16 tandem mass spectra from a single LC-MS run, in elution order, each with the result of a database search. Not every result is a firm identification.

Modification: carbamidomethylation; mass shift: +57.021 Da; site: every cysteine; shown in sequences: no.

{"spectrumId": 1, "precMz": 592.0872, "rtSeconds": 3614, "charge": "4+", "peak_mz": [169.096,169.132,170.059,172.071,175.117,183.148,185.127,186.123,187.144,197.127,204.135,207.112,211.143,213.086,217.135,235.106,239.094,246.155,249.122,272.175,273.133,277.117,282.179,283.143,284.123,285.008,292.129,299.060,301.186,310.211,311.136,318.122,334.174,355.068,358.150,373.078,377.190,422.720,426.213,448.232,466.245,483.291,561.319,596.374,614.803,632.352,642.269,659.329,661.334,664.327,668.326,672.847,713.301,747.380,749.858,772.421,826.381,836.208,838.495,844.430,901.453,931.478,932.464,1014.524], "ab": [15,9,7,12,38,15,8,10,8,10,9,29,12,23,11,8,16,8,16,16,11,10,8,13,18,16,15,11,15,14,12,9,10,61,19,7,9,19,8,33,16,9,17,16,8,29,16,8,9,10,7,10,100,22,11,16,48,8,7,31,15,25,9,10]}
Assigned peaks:
175.117,y1 +R
246.155,y2 +A
377.190,y3 +M
448.232,y4 +A
561.319,y5 +L
632.352,y6 +A
747.380,y7 +D
844.430,y8 +P
422.720,y8^2
483.291,b5
596.374,b6 +L
838.495,b8 +IE
282.179,int PLA
284.123,int APD
310.211,int PVL
Proposed sequence: TGKPVLIEKPLATTAPDALAMAR selected as M+1
Estimated probability: 0.99
Alternatives: none
Modified residues: none; Explained intensity: 26%; Organism: Nitrospira moscoviensis; Precursor neutral mass: 2364.320 Da (M+1 peak)

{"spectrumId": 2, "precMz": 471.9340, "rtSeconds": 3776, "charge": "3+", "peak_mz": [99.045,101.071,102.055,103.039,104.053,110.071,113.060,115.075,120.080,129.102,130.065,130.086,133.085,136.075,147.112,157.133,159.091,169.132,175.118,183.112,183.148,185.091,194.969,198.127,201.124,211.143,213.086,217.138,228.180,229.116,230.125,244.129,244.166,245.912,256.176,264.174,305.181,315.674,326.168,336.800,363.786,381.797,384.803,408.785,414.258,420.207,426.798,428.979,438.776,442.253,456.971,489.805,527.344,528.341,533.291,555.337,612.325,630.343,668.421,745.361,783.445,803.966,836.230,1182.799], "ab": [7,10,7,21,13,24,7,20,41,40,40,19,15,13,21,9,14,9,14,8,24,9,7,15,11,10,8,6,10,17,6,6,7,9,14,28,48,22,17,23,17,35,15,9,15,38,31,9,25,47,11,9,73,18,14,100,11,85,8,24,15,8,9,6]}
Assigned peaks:
147.112,y1 +K
305.181,y3 +GT
420.207,y4 +D
533.291,y5 +I
630.343,y6 +P
315.674,y6^2
256.176,b2 +RV
442.253,b3 +W
555.337,b4 +I
668.421,b5 +I
783.445,b6 +D
129.102,y1-H2O
130.086,y1-NH3
120.080,b2-NH3^2
228.180,a2
414.258,a3
527.344,a4
183.148,int PI-CO
185.091,int DP-CO
201.124,int ID-CO
211.143,int PI
213.086,int DP
229.116,int ID
326.168,int IDP
159.091,W immonium
Proposed sequence: RVWIIDPIDGTK selected as M+1
Estimated probability: 0.99
Alternatives: none
Modified residues: none; Explained intensity: 56%; Organism: Nitrospira moscoviensis; Precursor neutral mass: 1412.780 Da (M+1 peak)

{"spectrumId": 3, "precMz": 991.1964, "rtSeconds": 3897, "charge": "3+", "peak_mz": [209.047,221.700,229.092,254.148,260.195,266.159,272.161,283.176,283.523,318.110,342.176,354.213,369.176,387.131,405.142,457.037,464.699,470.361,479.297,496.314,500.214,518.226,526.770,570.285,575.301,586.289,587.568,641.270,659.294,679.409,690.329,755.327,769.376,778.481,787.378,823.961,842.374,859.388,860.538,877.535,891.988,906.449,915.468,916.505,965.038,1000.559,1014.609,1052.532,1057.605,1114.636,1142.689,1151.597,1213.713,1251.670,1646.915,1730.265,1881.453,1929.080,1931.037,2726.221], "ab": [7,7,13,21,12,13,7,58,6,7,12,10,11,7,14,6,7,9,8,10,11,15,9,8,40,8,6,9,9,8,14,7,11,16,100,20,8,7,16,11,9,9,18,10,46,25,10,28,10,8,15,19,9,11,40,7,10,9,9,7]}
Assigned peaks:
260.195,y2 +IK
575.301,y5 +GEE
690.329,y6 +N[Deamidated]
787.378,y7 +P
915.468,y8 +K
1052.532,y9 +H
526.770,y9^2
1151.597,y10 +V
1646.915,y15
823.961,y15^2
916.505,y17^2 +GK
1929.080,y18 +P
965.038,y18^2
1000.559,y19^2 +A
272.161,b3 +LSA
518.226,b5 +MD
859.388,b8 +LNN
769.376,y7-H2O
254.148,b3-H2O
500.214,b5-H2O
842.374,b8-NH3
229.092,int NN
266.159,int HK
283.176,int PGK
318.110,int AMD
342.176,int LNN
354.213,int APGK
405.142,int SAMD
479.297,int PGKPV
496.314,int PVTVV
641.270,int PN[Deamidated]GEEI
Proposed sequence: LSAMDLNNLAPGKPVTVVVHKPN[Deamidated]GEEIK
Estimated probability: 0.99
Alternatives: none
Modified residues: deamidation on N23; Explained intensity: 70%; Organism: Nitrospira moscoviensis; Precursor neutral mass: 2970.567 Da

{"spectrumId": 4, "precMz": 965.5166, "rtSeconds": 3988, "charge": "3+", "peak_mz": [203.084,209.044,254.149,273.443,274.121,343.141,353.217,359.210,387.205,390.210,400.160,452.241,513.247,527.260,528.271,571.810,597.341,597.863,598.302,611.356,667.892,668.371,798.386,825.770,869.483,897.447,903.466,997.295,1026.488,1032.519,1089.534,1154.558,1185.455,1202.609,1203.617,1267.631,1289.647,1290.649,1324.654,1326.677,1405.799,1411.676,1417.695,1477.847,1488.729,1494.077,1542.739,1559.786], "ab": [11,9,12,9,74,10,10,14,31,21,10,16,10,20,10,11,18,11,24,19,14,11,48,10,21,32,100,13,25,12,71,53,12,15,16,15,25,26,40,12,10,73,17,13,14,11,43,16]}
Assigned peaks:
903.466,y8
452.241,y8^2
1032.519,y9 +E
1089.534,y10 +G
1202.609,y11 +I
1289.647,y12 +S
1417.695,y13 +Q
1488.729,y14 +A
1559.786,y15 +A
869.483,b8
611.356,b12^2
667.892,b13^2 +I
1405.799,b14 +A
1542.739,y15-NH3
254.149,int PVG
353.217,int PVGV
1203.617,y11+i
1290.649,y12+i
Proposed sequence: GRLVEKGEPVGVIAAQSIGEPGTQLTMR selected as M+1
Estimated probability: 0.90
Alternatives: none
Modified residues: none; Explained intensity: 41%; Organism: Nitrospira moscoviensis; Precursor neutral mass: 2893.528 Da (M+1 peak)

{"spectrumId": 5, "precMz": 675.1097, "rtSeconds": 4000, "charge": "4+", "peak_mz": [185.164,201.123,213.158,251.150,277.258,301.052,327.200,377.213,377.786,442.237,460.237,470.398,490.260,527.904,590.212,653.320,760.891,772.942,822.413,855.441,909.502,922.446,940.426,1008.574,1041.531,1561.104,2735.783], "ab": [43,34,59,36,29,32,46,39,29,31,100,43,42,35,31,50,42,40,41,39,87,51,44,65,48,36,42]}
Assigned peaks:
822.413,y7
460.237,y8^2 +P
653.320,y12^2
213.158,b2 +LV
377.213,b7^2
909.502,b9 +VG
1008.574,b10 +V
1041.531,y10-CH4SO
185.164,a2
Proposed sequence: LVEKGEPVGVIAAQSIGEPGTQLTM[Oxidation]R selected as M+1
Estimated probability: 0.90
Alternatives: none
Modified residues: oxidation on M25; Explained intensity: 44%; Organism: Nitrospira moscoviensis; Precursor neutral mass: 2696.410 Da (M+1 peak)

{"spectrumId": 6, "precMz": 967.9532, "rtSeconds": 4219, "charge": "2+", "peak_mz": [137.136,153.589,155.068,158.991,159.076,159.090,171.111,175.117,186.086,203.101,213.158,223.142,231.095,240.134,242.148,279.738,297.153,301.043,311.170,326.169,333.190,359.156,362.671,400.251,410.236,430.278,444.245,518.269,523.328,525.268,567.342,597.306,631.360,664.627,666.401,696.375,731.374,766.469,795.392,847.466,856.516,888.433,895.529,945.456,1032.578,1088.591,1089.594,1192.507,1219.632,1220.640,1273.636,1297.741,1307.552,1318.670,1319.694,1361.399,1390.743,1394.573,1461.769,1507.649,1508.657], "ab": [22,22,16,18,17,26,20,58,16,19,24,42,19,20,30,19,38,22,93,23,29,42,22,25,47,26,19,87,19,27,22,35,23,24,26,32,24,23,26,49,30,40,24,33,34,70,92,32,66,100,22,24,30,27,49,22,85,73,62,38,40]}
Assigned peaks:
333.190,y2 +WK
518.269,y4 +GQ
888.433,y7 +PCI
945.456,y8 +G
1192.507,y10 +SC
1307.552,y11 +N[Deamidated]
1394.573,y12 +S
1507.649,y13 +L
171.111,b2 +LG
311.170,b4-H2O
410.236,b5-H2O
159.090,W immonium
1508.657,y13+i
Proposed sequence: LGGTVLSN[Deamidated]SCGPCIGQWK
Estimated probability: 0.99
Alternatives: none
Modified residues: deamidation on N8; Explained intensity: 27%; Organism: Nitrospira moscoviensis; Precursor neutral mass: 1933.892 Da

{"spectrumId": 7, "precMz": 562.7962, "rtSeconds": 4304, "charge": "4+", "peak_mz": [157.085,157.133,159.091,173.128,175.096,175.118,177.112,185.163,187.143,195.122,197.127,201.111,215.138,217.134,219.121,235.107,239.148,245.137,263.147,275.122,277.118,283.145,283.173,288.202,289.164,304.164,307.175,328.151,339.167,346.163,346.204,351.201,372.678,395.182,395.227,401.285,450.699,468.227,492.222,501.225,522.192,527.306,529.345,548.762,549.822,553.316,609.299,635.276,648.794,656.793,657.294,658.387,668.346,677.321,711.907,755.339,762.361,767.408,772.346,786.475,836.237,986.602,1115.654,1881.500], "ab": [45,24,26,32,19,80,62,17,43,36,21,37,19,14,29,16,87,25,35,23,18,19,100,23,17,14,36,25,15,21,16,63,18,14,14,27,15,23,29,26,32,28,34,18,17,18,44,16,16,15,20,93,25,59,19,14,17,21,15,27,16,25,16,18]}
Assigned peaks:
175.118,y1 +R
288.202,y2 +L
401.285,y3 +I
529.345,y4 +Q
658.387,y5 +E
786.475,y6 +K
986.602,y8 +SL
522.192,b5-H2O
635.276,b6-H2O
450.699,b8-H2O^2
501.225,b9-H2O^2
Proposed sequence: ESDHALHQTLESLKEQILR selected as M+1
Estimated probability: 0.90
Alternatives: none
Modified residues: none; Explained intensity: 22%; Organism: Nitrospira moscoviensis; Precursor neutral mass: 2247.156 Da (M+1 peak)

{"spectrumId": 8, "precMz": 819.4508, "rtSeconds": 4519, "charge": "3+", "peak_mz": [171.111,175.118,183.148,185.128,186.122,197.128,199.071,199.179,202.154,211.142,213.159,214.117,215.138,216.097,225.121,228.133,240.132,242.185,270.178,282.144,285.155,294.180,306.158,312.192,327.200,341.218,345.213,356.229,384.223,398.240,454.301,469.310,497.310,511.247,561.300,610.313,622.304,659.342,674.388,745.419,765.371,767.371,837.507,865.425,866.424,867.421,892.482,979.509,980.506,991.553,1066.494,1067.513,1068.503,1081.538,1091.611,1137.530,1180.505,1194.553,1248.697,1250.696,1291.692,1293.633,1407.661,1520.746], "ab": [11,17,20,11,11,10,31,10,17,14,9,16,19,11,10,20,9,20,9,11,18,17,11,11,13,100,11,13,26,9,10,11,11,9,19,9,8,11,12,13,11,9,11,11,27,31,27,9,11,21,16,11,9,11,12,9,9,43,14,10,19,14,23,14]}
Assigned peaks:
765.371,y6
1066.494,y9 +ATE
1137.530,y10 +A
1194.553,y11 +G
1293.633,y12 +V
1407.661,y13 +N
1520.746,y14 +I
185.128,b2 +LA
341.218,b3 +K[Formyl]
171.111,b3^2
454.301,b4 +I
837.507,b9
214.117,int VGG
228.133,int GVA
270.178,int IVG
285.155,int GGVA
327.200,int VIN
384.223,int INVG
Proposed sequence: LAK[Formyl]IVGGVAVINVGAATETEMKEK
Estimated probability: 0.35
Alternatives: none
Precursor neutral mass: 2455.331 Da

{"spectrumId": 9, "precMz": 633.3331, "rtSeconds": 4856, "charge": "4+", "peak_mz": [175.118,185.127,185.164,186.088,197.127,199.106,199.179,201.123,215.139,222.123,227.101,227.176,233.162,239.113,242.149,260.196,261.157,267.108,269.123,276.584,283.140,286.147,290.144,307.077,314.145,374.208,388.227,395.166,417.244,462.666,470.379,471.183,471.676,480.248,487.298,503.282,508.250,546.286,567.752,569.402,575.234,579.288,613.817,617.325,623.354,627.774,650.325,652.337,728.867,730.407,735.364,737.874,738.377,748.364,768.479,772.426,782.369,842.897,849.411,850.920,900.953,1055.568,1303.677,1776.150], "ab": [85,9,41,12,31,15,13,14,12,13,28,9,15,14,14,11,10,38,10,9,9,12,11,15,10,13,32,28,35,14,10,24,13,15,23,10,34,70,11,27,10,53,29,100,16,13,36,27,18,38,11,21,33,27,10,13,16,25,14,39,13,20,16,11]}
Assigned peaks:
175.118,y1 +R
417.244,y3 +LE
546.286,y4 +E
617.325,y5 +A
730.407,y6 +L
1055.568,y9 +PEV
1303.677,y11 +FT
267.108,b2 +HE
395.166,b4 +GA
508.250,b5 +I
579.288,b6 +A
290.144,b6^2
650.325,b7 +A
613.817,b13^2
737.874,b15^2 +FT
850.920,b17^2 +PE
286.147,y2-H2O
728.867,b15-H2O^2
239.113,a2
185.127,int AI
199.106,int PT
227.101,int PE
242.149,int GAI
738.377,b15^2+i
Proposed sequence: HEGAIAAPTAGLHFTPEVLAELER selected as M+1
Estimated probability: 0.99
Alternatives: none
Modified residues: none; Explained intensity: 56%; Organism: Nitrospira moscoviensis; Precursor neutral mass: 2529.303 Da (M+1 peak)

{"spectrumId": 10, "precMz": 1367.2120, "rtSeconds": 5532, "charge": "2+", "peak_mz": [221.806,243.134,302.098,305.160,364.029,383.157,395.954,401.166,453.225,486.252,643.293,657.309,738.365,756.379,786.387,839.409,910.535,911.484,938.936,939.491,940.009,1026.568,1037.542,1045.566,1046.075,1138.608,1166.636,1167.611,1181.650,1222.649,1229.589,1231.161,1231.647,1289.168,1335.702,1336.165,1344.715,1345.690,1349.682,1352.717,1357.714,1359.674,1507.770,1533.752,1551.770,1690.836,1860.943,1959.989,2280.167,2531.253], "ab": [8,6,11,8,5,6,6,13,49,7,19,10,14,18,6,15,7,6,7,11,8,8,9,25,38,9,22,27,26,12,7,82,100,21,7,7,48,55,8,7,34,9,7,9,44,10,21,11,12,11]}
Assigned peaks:
453.225,y3 +MFR
738.365,y6 +GVE
839.409,y7 +T
1037.542,y9 +VV
1138.608,y10 +T
1551.770,y14
939.491,y17^2 +GLR
1045.566,y19^2 +IV
1166.636,y21^2 +IE
1231.161,y22^2 +E
401.166,b4
643.293,b6 +IE
756.379,b7 +I
1181.650,b11
1026.568,b20^2
2280.167,b22 +VE
305.160,y2-NH3
1533.752,y14-H2O
1690.836,y15-NH3
1860.943,y17-NH3
1222.649,y22-NH3^2
383.157,b4-H2O
1357.714,p-H2O^2
243.134,int EI
302.098,int GDE
1046.075,y19^2+i
Proposed sequence: VGDEIEIVGLRPTQSTVVTGVEMFR selected as M+1
Estimated probability: 0.99
Alternatives: none
Modified residues: none; Explained intensity: 57%; Organism: Nitrospira moscoviensis; Precursor neutral mass: 2732.409 Da (M+1 peak)

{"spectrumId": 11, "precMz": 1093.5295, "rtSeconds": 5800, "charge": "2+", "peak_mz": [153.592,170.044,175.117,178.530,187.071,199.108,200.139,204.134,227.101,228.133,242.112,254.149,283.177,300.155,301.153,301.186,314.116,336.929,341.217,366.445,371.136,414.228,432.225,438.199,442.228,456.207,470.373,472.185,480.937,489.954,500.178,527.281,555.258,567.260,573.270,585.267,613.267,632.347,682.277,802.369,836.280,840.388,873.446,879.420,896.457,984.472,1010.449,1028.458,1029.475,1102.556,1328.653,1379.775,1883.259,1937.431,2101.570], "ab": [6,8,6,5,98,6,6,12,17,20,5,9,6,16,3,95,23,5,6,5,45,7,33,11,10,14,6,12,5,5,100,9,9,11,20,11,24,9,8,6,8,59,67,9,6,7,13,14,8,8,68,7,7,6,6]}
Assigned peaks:
204.134,y2 +GK
301.186,y3 +P
432.225,y4 +M
632.347,y6 +SI
873.446,y9 +PGS
1102.556,y11 +TQ
1328.653,y13 +PE
283.177,y3-H2O
984.472,y10-NH3
840.388,b8-NH3
228.133,int GLG
242.112,int PGS
300.155,int LGE
341.217,int INL
442.228,int PGSSI
456.207,int PETQ
573.270,int PGSSIM
Proposed sequence: CGLGEINLPETQPGSSIMPGK selected as M+1
Estimated probability: 0.85
Alternatives: none
Modified residues: only the fixed ones; Explained intensity: 45%; Organism: Nitrospira moscoviensis; Precursor neutral mass: 2185.044 Da (M+1 peak)

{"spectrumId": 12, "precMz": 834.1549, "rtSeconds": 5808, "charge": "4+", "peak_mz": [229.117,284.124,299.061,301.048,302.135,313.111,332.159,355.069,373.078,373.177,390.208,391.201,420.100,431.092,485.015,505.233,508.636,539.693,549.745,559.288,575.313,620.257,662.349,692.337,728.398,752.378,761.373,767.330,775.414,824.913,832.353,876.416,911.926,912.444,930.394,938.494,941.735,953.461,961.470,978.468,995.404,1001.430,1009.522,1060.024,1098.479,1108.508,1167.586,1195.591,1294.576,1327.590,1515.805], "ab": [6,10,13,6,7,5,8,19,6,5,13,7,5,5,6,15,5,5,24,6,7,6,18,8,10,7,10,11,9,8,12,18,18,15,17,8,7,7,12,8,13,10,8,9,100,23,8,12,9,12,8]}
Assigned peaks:
390.208,y3 +SQR
505.233,y4 +D
620.257,y5 +D
767.330,y6 +F
930.394,y7 +Y
1001.430,y8 +A
1098.479,y9 +P
549.745,y9^2
832.353,b7
1108.508,b9 +YL
1294.576,b11 +GE
761.373,b13^2 +KV
876.416,b15^2 +TE
911.926,b16^2 +A
961.470,b17^2 +V
373.177,y3-NH3
1060.024,b19-NH3^2
284.124,int TAE-H2O
302.135,int TAE
332.159,int PAY
Proposed sequence: MRQTAEDYLGEKVTEAVITVPAYFDDSQR selected as M+1
Estimated probability: 0.99
Alternatives: none
Modified residues: none; Explained intensity: 56%; Organism: Nitrospira moscoviensis; Precursor neutral mass: 3332.590 Da (M+1 peak)

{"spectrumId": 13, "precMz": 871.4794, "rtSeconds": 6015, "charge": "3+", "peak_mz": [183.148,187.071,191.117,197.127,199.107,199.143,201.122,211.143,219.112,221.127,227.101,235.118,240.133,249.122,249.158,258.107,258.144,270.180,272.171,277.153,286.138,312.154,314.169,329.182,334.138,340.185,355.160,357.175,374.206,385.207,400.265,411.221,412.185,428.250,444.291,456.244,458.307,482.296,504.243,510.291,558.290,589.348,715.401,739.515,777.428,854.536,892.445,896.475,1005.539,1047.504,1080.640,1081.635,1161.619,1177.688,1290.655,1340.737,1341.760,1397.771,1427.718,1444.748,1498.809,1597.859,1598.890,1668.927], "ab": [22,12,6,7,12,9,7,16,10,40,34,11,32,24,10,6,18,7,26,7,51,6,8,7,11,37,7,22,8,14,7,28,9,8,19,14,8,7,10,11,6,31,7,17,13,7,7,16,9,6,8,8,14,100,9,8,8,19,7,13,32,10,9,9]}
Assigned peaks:
272.171,y2 +PR
400.265,y3 +K
739.515,y6 +LLL
854.536,y7 +D
1080.640,y9 +PE
1177.688,y10 +P
589.348,y10^2
1340.737,y11 +Y
1397.771,y12 +G
1498.809,y13 +T
1668.927,y15 +AV
187.071,b2 +AD
286.138,b3 +V
385.207,b4 +V
456.244,b5 +A
1161.619,b22-NH3^2
258.144,a3
428.250,a5
270.180,int VVA
314.169,int DVV
329.182,int AVTG
340.185,int PEL
411.221,int PELA
510.291,int PELAV
1081.635,y9+i
Proposed sequence: ADVVAFPELAVTGYPPEDLLLKPR selected as M+2
Estimated probability: 0.99
Alternatives: none
Modified residues: none; Explained intensity: 51%; Organism: Nitrospira moscoviensis; Precursor neutral mass: 2611.416 Da (M+2 peak)

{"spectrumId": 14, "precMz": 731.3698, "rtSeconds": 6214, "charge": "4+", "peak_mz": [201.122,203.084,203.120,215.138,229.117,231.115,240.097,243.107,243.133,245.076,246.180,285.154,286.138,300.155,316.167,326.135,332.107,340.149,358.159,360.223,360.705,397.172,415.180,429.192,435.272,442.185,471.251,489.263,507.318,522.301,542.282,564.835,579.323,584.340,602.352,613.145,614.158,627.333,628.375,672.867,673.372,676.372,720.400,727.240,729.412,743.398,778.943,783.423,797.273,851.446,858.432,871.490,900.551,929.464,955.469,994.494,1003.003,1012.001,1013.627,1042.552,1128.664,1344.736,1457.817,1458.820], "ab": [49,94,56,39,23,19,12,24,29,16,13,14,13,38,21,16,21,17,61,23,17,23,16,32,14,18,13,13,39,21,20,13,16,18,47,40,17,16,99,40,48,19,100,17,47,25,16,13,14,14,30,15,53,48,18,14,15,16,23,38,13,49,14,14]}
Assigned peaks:
246.180,y2 +VK
360.223,y3 +N
489.263,y4 +E
602.352,y5 +L
900.551,y8 +GIK
1013.627,y9 +L
507.318,y9^2
1128.664,y10 +D
564.835,y10^2
1344.736,y12 +SE
672.867,y12^2
1457.817,y13 +I
729.412,y13^2
778.943,y14^2 +V
871.490,y16^2 +GQ
203.084,b2 +AM
316.167,b3 +L
613.145,b5 +E[Cation:Fe]D
797.273,b7 +IA
471.251,y4-H2O
584.340,y5-H2O
720.400,y13-H2O^2
243.107,int GGQ
285.154,int GQV
286.138,int DLG
300.155,int DIA
332.107,int SED
340.149,int EDL-H2O
358.159,int EDL
415.180,int EDLG
673.372,y12^2+i
1458.820,y13+i
Proposed sequence: AMLEDIAILTGGQVISEDLGIKLENVK with an iron(III) ion in place of three protons (+52.911 Da); the site is not settled
Estimated probability: 0.90
Alternatives: none
Organism: Nitrospira moscoviensis; Precursor neutral mass: 2921.450 Da

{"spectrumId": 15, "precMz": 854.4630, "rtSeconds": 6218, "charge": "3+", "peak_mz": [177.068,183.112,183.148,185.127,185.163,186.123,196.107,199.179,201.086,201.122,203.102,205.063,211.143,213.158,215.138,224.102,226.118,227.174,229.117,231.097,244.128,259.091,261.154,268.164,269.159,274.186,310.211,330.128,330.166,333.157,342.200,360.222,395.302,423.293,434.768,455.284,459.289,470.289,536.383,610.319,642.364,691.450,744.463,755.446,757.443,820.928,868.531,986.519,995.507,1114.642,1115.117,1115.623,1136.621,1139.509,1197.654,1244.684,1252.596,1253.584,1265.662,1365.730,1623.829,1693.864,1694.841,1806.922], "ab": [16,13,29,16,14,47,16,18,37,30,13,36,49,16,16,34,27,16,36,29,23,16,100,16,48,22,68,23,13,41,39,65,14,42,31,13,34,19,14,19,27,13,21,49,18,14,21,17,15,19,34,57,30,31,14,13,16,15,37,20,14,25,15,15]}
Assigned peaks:
261.154,y2 +NK
360.222,y3 +V
459.289,y4 +V
744.463,y7 +ATL
1136.621,y11
1265.662,y12 +E
1693.864,y16
1806.922,y17 +I
1115.117,y21^2
205.063,b2 +M[Oxidation]G
333.157,b3 +K
642.364,b6 +PLV
755.446,b7 +I
868.531,b8 +I
434.768,b8^2
470.289,b9^2 +A
1197.654,b11 +EE
995.507,b19^2
244.128,y2-NH3
269.159,b3-CH4SO
691.450,b7-CH4SO
177.068,a2
310.211,int PLV
330.128,int AEE
423.293,int PLVI
1115.623,y21^2+i
Proposed sequence: M[Oxidation]GKPLVIIAEEVEGEALATLVVNK + a sodium ion in place of a proton (+21.982 Da) (site open)
Estimated probability: 0.90
Alternatives: none
Organism: Nitrospira moscoviensis; Precursor neutral mass: 2560.367 Da

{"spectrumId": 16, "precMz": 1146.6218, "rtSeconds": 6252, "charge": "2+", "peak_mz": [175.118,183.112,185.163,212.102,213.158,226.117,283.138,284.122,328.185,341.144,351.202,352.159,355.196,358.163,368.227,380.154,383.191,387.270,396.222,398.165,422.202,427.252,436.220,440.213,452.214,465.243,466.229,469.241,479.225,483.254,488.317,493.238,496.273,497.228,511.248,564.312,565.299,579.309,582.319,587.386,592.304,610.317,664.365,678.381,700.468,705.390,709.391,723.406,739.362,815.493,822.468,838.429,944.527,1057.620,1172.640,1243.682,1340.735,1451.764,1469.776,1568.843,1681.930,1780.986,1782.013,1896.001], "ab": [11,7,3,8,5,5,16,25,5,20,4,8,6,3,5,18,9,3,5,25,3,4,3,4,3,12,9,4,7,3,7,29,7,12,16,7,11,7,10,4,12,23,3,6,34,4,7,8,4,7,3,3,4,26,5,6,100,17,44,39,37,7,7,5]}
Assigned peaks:
175.118,y1 +R
387.270,y3 +LV
488.317,y4 +T
587.386,y5 +V
700.468,y6 +L
815.493,y7 +D
1057.620,y9 +IE
1172.640,y10 +D
1243.682,y11 +A
1340.735,y12 +P
1469.776,y13 +E
1568.843,y14 +V
1681.930,y15 +L
1780.986,y16 +V
396.222,b5
511.248,b6 +D
610.317,b7 +V
723.406,b8 +L
822.468,b9 +V
1451.764,y13-H2O
493.238,b6-H2O
592.304,b7-H2O
705.390,b8-H2O
368.227,a5
483.254,a6
582.319,a7
185.163,int VL-CO
212.102,int GGP
213.158,int VL
226.117,int GPA
283.138,int GGPA
284.122,int PAD
328.185,int DVL
341.144,int GPAD
383.191,int PADV
427.252,int DVLV
496.273,int PADVL
Proposed sequence: IGGPADVLVEPADIEDLVTLVR selected as M+1
Estimated probability: 0.99
Alternatives: none
Modified residues: none; Explained intensity: 75%; Organism: Nitrospira moscoviensis; Precursor neutral mass: 2291.229 Da (M+1 peak)

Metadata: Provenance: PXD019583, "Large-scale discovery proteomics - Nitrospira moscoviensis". Biological source: Nitrospira moscoviensis. Soluble proteins: bead/sonication lysis, TCA precipitation, urea, DTT/IAM, trypsin, high pH RP fractionation (8 fractions). Membranes: French press, ultracentrifugation, DDM solubilisation, LysC/trypsin/chymotrypsin digests, Oasis HLB. Nano-LC DDA on Q Exactive Plus, duplicate injections. The proteins had been digested by trypsin.